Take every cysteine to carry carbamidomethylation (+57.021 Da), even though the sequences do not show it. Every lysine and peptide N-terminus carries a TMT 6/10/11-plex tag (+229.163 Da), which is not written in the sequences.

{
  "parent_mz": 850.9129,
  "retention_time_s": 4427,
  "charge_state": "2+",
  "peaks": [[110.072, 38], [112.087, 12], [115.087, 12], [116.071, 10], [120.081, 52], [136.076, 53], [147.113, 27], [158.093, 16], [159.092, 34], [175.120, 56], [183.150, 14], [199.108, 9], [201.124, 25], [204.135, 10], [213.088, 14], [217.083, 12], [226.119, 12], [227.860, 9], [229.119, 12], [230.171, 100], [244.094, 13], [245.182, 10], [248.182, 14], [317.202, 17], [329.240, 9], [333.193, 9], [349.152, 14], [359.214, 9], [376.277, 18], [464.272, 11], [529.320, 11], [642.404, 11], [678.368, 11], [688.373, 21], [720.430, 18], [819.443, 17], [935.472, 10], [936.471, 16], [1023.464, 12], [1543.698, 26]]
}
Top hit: SFVDQEMIESMR, probability 90%
Error: +0.0 ppm; Explained intensity: 37%; Cleavages seen: 5 of 11; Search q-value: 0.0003
Labelled peaks:
y1 175.12
y8 1023.46
b1 317.20
b2 464.27
b4 678.37
b6 935.47
y1-NH3 158.09
imm R-NH3 112.09
imm F 120.08
cleaved tag 230.17

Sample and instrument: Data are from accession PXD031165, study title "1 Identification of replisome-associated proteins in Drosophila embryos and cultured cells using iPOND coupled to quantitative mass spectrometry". Sample from Drosophila melanogaster. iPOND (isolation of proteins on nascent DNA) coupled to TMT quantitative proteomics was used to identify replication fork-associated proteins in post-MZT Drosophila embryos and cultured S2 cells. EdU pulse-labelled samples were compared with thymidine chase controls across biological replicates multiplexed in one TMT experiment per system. The sample: extract: iPOND streptavidin pull-down of EdU-labelled nascent chromatin; multiplexed conditions: EdU pulse and thymidine chase replicates. Proteins were digested with trypsin. The fragmentation method was HCD.